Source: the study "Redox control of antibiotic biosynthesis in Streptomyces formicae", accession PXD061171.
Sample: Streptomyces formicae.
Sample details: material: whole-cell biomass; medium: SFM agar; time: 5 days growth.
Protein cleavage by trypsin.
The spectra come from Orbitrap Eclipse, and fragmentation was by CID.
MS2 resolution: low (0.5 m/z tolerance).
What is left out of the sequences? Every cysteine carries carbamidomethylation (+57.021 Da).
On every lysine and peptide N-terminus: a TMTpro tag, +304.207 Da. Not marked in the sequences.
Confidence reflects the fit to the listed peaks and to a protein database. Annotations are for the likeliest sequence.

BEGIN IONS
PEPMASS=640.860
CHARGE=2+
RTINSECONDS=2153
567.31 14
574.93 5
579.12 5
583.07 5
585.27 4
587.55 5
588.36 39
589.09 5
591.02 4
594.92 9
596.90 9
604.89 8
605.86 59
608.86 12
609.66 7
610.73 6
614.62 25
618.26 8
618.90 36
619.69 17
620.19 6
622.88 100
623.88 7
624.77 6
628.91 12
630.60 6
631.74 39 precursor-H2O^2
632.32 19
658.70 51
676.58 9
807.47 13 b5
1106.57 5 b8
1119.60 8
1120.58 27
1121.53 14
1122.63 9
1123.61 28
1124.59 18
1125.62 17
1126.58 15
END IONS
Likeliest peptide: SVTNTPTTR
ID confidence: 50%
Competing matches: EGTASGVVTR (40%)
Another sequence also explains some of the peaks.